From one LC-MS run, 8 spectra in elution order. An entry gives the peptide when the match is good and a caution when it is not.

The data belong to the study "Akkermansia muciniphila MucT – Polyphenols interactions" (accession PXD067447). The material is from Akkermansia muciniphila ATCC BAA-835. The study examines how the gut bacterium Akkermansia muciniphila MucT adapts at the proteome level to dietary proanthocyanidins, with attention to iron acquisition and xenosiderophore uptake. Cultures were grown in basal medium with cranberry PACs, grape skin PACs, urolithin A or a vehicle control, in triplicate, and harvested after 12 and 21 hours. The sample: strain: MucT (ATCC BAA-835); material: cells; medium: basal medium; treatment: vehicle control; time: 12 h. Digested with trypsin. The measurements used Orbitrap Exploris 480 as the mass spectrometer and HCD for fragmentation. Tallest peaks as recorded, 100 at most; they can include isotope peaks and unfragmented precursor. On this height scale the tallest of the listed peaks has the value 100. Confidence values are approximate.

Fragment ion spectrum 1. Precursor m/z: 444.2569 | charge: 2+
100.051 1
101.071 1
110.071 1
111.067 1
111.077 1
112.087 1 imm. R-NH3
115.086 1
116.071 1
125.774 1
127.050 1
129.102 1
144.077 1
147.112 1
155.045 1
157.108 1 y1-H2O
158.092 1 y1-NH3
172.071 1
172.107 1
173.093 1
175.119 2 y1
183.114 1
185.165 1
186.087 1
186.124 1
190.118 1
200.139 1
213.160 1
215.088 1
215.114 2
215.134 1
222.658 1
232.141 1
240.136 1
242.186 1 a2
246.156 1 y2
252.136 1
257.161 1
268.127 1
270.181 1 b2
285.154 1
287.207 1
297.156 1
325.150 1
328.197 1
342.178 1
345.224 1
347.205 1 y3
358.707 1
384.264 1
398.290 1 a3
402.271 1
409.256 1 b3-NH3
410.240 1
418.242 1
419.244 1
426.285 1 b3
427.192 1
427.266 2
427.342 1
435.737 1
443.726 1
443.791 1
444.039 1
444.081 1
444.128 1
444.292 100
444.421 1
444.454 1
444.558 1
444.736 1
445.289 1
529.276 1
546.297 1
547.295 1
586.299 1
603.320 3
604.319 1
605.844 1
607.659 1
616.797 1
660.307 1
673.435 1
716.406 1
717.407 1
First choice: VK[+42.0106]RDTAR, probability 35%
Observed mass: 886.499 Da
Probably co-isolated: GNIGQATAR [z=2] - b2 = 172.071, b3 = 285.154, b4 = 342.178, y4 = 418.242, y5 = 546.297, y6 = 603.320, y7 = 716.406

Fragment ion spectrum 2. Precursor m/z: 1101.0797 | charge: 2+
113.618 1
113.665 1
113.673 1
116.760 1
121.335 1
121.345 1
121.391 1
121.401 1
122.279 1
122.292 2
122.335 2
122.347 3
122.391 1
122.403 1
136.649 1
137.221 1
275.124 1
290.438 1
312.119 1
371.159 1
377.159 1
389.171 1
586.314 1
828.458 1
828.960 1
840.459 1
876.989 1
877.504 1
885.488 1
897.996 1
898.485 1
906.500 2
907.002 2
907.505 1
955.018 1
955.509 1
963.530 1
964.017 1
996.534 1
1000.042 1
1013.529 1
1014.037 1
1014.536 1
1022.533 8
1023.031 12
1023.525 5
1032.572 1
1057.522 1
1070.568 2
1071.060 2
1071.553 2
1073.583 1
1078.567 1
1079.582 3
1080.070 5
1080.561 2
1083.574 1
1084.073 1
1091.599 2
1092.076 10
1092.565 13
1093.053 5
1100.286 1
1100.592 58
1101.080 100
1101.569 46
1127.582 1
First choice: no confident match
Observed mass: 2200.145 Da

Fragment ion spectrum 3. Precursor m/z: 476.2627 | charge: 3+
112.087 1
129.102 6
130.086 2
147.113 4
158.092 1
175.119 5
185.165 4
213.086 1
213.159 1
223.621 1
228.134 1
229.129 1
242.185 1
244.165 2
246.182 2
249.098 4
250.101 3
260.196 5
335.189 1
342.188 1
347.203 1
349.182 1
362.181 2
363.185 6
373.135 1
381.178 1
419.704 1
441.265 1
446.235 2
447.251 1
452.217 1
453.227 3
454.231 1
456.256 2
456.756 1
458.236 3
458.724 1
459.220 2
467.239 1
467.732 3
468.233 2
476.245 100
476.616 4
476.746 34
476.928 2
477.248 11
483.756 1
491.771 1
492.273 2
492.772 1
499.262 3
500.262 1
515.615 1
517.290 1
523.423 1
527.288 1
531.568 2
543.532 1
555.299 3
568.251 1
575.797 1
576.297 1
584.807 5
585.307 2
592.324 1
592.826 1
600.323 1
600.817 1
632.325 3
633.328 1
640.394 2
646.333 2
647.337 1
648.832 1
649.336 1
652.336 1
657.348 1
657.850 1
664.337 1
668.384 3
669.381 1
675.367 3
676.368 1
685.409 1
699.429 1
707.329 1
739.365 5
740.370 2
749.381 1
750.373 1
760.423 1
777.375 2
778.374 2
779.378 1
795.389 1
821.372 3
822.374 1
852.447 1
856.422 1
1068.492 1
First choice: no reliable match
Observed mass: 1425.766 Da
Several fragments fit a peptide of similar m/z: LNRDFMR [z=2] - y1 = 175.119, b2 = 228.134, y3 = 453.227, b4 = 499.262, y4 = 568.251, b5 = 646.333, b6 = 777.375

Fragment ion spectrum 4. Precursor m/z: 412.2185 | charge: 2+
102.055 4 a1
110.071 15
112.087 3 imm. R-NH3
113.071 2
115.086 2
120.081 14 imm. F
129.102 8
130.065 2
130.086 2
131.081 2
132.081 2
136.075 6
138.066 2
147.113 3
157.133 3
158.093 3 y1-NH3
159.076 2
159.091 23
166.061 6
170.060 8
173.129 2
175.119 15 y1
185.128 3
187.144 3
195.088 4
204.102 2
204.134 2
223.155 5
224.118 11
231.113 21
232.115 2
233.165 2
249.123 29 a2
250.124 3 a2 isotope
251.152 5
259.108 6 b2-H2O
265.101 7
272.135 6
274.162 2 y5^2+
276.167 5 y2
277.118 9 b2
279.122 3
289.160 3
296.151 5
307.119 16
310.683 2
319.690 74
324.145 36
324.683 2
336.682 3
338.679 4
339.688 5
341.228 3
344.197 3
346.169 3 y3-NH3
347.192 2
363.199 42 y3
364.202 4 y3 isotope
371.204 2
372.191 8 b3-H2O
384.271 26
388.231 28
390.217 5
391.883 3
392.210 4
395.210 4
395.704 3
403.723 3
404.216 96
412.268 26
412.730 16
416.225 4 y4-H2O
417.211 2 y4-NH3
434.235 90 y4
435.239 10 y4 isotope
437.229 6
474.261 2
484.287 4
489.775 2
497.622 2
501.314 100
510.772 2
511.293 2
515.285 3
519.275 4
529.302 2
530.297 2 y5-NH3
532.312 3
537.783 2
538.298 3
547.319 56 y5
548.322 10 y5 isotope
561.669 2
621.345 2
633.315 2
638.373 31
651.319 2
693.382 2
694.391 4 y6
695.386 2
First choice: EFLASTR, probability 98%
Mods: none | Calculated monoisotopic mass: 822.4236 Da | Protein match: oxoglutarate dehydrogenase (succinyl-transferring) (Amuc_1693, B2UM67) | Organism: Akkermansia muciniphila | Observed mass: 822.422 Da

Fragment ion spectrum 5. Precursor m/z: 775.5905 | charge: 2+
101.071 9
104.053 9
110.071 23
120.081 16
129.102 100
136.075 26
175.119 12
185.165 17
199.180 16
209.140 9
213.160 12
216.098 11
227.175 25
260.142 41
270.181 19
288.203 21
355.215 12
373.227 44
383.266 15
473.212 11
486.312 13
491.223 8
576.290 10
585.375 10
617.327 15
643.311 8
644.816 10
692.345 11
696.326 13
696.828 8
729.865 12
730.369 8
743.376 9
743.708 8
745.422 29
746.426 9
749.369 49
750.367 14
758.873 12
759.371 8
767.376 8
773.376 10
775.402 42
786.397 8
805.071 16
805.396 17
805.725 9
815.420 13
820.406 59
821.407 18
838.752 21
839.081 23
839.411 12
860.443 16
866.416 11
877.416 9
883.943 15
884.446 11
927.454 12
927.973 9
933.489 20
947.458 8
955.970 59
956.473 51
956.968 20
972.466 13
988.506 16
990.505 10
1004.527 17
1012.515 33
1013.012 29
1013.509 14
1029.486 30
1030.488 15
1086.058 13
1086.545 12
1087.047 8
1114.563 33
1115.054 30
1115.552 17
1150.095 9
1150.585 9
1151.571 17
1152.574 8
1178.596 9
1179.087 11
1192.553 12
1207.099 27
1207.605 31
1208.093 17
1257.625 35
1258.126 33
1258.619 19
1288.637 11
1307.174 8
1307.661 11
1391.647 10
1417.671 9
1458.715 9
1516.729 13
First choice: unidentified
Observed mass: 1549.166 Da
Several fragments fit a peptide of similar m/z: IDREEESLGYQAIAGGFQGQR [z=3] - y1 = 175.119, y6 = 692.345, y7 = 749.369, y8 = 820.406, y9 = 933.489, b8 = 972.466, y10 = 1004.527, b9 = 1029.486, b10 = 1192.553, b12 = 1391.647

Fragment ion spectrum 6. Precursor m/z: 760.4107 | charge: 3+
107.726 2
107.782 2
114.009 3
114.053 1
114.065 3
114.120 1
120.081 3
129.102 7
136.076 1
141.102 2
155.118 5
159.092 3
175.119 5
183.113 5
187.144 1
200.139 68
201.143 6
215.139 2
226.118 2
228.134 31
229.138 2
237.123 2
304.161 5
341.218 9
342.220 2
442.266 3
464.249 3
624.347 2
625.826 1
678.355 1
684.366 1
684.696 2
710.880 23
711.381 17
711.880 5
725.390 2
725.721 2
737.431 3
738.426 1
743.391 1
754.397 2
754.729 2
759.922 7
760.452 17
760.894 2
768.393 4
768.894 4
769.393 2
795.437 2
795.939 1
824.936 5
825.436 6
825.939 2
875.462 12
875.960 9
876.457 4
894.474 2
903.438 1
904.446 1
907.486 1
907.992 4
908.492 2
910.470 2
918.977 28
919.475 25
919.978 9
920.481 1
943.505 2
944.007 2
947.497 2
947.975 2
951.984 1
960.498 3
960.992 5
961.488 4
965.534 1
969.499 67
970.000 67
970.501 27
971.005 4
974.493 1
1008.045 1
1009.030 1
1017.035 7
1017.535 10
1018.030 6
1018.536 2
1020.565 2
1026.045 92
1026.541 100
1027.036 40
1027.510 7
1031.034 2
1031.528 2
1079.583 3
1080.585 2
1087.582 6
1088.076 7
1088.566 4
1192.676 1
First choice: no reliable match
Observed mass: 2278.210 Da

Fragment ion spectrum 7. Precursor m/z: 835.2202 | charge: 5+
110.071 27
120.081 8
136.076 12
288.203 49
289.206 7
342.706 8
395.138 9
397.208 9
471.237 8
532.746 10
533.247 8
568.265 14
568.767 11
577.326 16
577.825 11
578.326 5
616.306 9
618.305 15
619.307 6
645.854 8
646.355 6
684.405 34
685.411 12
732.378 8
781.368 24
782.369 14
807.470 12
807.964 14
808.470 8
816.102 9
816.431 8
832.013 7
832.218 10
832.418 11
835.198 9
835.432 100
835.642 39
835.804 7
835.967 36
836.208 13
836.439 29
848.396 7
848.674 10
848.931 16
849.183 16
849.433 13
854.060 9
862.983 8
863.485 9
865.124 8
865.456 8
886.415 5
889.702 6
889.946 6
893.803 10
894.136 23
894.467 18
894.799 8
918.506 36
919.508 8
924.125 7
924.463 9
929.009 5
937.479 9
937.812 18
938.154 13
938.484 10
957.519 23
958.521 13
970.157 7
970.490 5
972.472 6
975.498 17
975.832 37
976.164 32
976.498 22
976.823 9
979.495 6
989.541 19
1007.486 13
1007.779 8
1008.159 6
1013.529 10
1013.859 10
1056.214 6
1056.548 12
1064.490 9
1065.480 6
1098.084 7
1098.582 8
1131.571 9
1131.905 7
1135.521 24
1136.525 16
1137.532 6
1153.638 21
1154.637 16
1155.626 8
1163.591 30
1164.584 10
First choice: unidentified
Observed mass: 4171.065 Da

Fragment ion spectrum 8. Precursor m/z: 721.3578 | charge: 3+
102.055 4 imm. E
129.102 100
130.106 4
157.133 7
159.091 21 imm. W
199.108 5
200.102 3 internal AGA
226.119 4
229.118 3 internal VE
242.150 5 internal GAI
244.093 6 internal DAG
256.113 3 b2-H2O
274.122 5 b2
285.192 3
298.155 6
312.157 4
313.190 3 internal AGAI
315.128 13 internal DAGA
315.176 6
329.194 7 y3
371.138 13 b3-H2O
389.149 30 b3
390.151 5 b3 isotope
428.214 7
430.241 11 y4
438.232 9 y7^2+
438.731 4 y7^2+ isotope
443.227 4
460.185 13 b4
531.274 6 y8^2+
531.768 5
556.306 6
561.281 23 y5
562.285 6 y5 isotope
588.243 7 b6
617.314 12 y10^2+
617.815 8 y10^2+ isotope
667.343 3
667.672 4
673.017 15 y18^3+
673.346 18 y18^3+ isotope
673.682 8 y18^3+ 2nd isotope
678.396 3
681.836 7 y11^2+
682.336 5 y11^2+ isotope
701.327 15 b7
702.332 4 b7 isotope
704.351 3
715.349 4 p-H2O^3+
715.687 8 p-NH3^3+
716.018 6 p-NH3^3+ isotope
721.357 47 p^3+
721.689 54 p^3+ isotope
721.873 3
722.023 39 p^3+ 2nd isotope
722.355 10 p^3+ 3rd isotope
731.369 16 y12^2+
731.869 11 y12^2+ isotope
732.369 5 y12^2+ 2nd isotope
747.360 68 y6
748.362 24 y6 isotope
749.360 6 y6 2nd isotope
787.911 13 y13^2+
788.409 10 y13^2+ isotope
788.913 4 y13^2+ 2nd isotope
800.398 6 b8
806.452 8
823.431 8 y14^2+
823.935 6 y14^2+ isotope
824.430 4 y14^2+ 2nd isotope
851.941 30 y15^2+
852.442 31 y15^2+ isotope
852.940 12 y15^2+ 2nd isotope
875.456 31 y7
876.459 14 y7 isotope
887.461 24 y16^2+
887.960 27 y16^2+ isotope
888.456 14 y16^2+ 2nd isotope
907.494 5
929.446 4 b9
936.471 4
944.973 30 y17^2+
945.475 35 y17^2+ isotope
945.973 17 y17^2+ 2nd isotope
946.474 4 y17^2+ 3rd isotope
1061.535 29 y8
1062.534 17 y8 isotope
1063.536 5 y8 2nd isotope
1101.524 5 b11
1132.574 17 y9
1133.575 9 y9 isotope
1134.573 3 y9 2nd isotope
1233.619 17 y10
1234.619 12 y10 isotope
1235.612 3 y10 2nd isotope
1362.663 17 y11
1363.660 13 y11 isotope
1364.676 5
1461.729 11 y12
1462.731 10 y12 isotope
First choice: [+42.0106]-CKDAGAIVETAWKWMTGPR, probability 60%; alternatively CK[+42.0106]DAGAIVETAWKWMTGPR, probability 40%
Same sequence; the site is what is uncertain.
Protein match: UDP-glucose 4-epimerase (Amuc_1125, B2UR66) | Organism: Akkermansia muciniphila | Observed mass: 2161.052 Da